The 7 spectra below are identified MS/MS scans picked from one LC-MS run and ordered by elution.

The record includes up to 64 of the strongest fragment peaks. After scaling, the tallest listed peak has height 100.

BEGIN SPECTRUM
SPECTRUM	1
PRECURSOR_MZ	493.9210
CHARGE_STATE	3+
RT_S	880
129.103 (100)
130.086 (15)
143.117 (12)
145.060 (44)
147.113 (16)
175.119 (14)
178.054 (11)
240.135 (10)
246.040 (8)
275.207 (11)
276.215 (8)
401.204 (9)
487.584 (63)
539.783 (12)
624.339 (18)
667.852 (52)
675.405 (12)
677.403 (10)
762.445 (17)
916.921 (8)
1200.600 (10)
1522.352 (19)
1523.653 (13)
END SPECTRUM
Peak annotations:
| m/z | ion |
|---|---|
| 147.113 | y1 +K |
| 275.207 | y2 +K |
| 675.405 | y6 |
| 762.445 | y7 +S |
| 624.339 | y12²⁺ |
| 667.852 | y13²⁺ +S |
| 145.060 | b2 +SG |
| 129.103 | y1-H2O |
| 130.086 | y1-NH3 |
| 487.584 | prec-H2O³⁺ |
| 401.204 | internal SVDV |
Best match: SGSGINNSSSVDVKK isolated at M+1
Probability: 90%
Runners-up: none
Modified residues: none; Monoisotopic mass: 1477.7372 Da; Share of listed intensity explained: 72%; Backbone bonds with an ion: 6 of 14; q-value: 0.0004

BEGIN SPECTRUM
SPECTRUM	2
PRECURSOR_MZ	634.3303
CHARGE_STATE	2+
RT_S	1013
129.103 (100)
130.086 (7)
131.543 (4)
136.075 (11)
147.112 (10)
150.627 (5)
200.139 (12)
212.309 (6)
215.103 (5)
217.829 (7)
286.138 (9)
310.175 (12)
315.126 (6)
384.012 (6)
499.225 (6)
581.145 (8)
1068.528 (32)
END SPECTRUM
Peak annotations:
| m/z | ion |
|---|---|
| 147.112 | y1 +K |
| 310.175 | y2 +Y |
| 1068.528 | y9 |
| 200.139 | b2 +AK |
| 129.103 | y1-H2O |
| 130.086 | y1-NH3 |
| 136.075 | Imm-Y |
Best match: AKEDTTQALYK
Probability: 85%
Runners-up: none
Modified residues: none; Monoisotopic mass: 1266.6456 Da; Share of listed intensity explained: 74%; Backbone bonds with an ion: 3 of 10

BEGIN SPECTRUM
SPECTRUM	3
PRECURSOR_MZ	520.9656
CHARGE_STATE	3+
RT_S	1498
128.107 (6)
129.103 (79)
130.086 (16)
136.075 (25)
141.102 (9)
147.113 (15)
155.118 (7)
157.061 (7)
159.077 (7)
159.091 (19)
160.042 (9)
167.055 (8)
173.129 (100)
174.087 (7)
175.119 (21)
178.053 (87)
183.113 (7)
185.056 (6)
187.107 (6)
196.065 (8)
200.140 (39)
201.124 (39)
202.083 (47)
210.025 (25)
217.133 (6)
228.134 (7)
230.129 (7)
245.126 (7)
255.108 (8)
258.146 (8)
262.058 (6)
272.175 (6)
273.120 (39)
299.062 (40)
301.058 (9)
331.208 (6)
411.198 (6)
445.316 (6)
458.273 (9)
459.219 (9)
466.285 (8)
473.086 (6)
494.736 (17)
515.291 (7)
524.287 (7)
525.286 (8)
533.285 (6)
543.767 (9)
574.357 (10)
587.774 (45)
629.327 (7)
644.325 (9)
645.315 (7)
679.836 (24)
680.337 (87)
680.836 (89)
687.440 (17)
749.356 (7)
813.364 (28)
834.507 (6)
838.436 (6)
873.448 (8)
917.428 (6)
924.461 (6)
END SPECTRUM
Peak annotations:
| m/z | ion |
|---|---|
| 147.113 | y1 +K |
| 445.316 | y4 +GLK |
| 574.357 | y5 +E |
| 687.440 | y6 +I |
| 834.507 | y7 +F |
| 466.285 | y8²⁺ +P |
| 200.140 | b2 +KA |
| 629.327 | b6 |
| 873.448 | b8 +PF |
| 129.103 | y1-H2O |
| 130.086 | y1-NH3 |
| 183.113 | b2-NH3 |
| 141.102 | b3-H2O²⁺ |
| 524.287 | b5-H2O |
| 525.286 | b5-H2O isotope |
Best match: KAVENSPFIEGLKK isolated at M+1
Probability: 90%
Runners-up: none
Modified residues: none; Monoisotopic mass: 1558.8719 Da; Share of listed intensity explained: 20%; Backbone bonds with an ion: 7 of 13; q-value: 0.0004

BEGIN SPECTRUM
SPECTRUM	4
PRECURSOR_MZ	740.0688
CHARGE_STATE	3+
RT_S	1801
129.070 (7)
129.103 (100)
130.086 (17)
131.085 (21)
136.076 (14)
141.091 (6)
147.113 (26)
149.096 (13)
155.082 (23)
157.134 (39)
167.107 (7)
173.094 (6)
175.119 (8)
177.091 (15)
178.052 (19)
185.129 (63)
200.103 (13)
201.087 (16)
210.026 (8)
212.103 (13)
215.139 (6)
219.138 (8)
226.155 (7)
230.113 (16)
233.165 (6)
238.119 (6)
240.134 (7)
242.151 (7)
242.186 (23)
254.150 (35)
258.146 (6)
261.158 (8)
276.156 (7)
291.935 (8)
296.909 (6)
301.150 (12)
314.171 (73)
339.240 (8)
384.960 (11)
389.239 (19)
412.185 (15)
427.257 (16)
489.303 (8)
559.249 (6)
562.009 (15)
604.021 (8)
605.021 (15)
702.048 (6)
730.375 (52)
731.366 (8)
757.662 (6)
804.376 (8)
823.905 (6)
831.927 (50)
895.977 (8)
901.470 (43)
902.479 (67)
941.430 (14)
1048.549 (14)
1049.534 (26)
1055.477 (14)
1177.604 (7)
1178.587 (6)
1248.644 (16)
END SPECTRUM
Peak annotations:
| m/z | ion |
|---|---|
| 147.113 | y1 +K |
| 276.156 | y2 +E |
| 389.239 | y3 +L |
| 804.376 | y7 |
| 941.430 | y8 +H |
| 1055.477 | y9 +N |
| 831.927 | y15²⁺ |
| 895.977 | y16²⁺ +K |
| 185.129 | b2 +IA |
| 314.171 | b3 +E |
| 427.257 | b4 +L |
| 129.103 | y1-H2O |
| 130.086 | y1-NH3 |
| 258.146 | y2-H2O |
| 157.134 | a2 |
| 254.150 | internal PGV |
| 339.240 | internal LKP |
Best match: IAELKPGVIQINHENGDLEK isolated at M+1
Probability: 99%
Runners-up: none
Modified residues: none; Monoisotopic mass: 2216.1801 Da; Share of listed intensity explained: 44%; Backbone bonds with an ion: 10 of 19; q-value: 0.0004

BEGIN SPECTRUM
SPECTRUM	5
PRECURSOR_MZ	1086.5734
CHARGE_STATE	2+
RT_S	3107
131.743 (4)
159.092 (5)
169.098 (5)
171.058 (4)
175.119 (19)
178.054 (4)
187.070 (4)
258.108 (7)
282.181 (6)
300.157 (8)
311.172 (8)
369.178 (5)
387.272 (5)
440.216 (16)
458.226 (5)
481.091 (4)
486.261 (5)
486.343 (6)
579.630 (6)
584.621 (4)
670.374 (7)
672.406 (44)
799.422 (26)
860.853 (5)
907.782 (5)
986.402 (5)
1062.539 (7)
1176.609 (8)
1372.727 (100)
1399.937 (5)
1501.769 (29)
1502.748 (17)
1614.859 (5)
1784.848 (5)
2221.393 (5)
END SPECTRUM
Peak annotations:
| m/z | ion |
|---|---|
| 175.119 | y1 +R |
| 387.272 | y3 +IV |
| 486.343 | y4 +V |
| 672.406 | y6 +GE |
| 1062.539 | y9 +FQD |
| 1176.609 | y10 +N |
| 1372.727 | y12 +PV |
| 1501.769 | y13 +E |
| 1614.859 | y14 +L |
| 486.261 | b5 |
| 670.374 | b7 +AL |
| 799.422 | b8 +E |
| 1784.848 | b17 |
| 169.098 | b2-H2O |
| 282.181 | b3-H2O |
| 187.070 | internal AD |
| 258.108 | internal ADA |
| 300.157 | internal LAD |
| 311.172 | internal PVN |
| 440.216 | internal EPVN |
Best match: VSLADALEPVNFQDGEVIVR isolated at M+1
Probability: 99%
Runners-up: none
Modified residues: none; Monoisotopic mass: 2170.1270 Da; Share of listed intensity explained: 79%; Backbone bonds with an ion: 10 of 19; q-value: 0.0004

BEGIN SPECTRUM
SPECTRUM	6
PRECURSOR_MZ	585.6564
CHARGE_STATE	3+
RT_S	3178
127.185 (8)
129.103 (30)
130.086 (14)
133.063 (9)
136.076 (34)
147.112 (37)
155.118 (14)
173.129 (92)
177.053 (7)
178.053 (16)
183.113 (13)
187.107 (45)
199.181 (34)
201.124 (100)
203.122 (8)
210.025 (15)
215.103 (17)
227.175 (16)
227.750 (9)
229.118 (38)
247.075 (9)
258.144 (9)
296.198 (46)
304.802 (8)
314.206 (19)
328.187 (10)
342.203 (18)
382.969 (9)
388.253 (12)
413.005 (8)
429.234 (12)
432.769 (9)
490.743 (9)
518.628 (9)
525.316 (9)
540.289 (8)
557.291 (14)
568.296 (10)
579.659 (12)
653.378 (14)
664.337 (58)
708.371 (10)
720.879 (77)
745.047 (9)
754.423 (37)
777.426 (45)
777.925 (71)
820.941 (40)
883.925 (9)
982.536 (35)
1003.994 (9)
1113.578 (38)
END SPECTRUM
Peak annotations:
| m/z | ion |
|---|---|
| 147.112 | y1 +K |
| 388.253 | y3 +LQ |
| 525.316 | y4 +H |
| 653.378 | y5 +Q |
| 754.423 | y6 +T |
| 982.536 | y8 +DL |
| 1113.578 | y9 +M |
| 557.291 | y9²⁺ |
| 664.337 | y11²⁺ +DV |
| 720.879 | y12²⁺ +L |
| 777.426 | y13²⁺ +I |
| 820.941 | y14²⁺ +S |
| 201.124 | b2 +LS |
| 314.206 | b3 +I |
| 129.103 | y1-H2O |
| 130.086 | y1-NH3 |
| 258.144 | y2-NH3 |
| 183.113 | b2-H2O |
| 296.198 | b3-H2O |
| 173.129 | a2 |
| 187.107 | internal DV-CO |
| 199.181 | internal IL-CO |
| 215.103 | internal DV |
| 227.175 | internal IL |
| 229.118 | internal LD |
| 247.075 | internal MD |
| 328.187 | internal LDV |
| 342.203 | internal ILD |
| 429.234 | internal SILD |
| 777.925 | y13²⁺ isotope |
Best match: LSILDVMDLTQHLQK isolated at M+1
Probability: 99%
Runners-up: none
Modified residues: none; Monoisotopic mass: 1752.9444 Da; Share of listed intensity explained: 81%; Backbone bonds with an ion: 11 of 14; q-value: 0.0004

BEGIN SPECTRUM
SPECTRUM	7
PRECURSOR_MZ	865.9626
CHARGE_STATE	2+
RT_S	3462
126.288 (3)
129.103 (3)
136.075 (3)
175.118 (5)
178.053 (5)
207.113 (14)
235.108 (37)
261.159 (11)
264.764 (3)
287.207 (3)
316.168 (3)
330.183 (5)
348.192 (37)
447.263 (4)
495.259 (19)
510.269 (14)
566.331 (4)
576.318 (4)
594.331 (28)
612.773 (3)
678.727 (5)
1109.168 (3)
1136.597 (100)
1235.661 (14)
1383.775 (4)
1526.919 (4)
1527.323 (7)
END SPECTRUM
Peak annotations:
| m/z | ion |
|---|---|
| 175.118 | y1 +R |
| 510.269 | y4 +TFS |
| 1136.597 | y10 |
| 1235.661 | y11 +V |
| 235.108 | b2 +SF |
| 348.192 | b3 +I |
| 495.259 | b4 +F |
| 594.331 | b5 +V |
| 330.183 | b3-H2O |
| 576.318 | b5-H2O |
| 207.113 | a2 |
| 566.331 | a5 |
| 261.159 | internal FI |
Best match: SFIFVPTSIIDTFSR isolated at M+1
Probability: 90%
Runners-up: none
Modified residues: none; Monoisotopic mass: 1728.9087 Da; Share of listed intensity explained: 85%; Backbone bonds with an ion: 6 of 14; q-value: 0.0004

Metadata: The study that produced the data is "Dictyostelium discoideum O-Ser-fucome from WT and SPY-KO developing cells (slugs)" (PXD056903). The sample was prepared from Dictyostelium discoideum. O-fucosylated proteins of Dictyostelium discoideum slugs were captured by immunoprecipitation with anti-O-Ser-fucose antibodies. Wild-type AX3 was compared with a spy knockout lacking the O-fucosyltransferase, using three biological replicates with three technical replicates each. Anti-FOS antibody bead immunoprecipitation from CHAPS lysate, elution with methylfucoside in urea, reduction, alkylation, LysC/trypsin digestion, C18 cleanup; nanoLC 75 min gradient, Q Exactive Plus, stepped HCD, top 20. Sample details: strain: AX3; genotype: wild type; treatment: immunoprecipitation with anti-O-Ser-fucose antibody; extract: anti-FOS immunoprecipitate. Proteins were cut into peptides with trypsin. Mass spectrometer Q Exactive Plus, fragmentation HCD.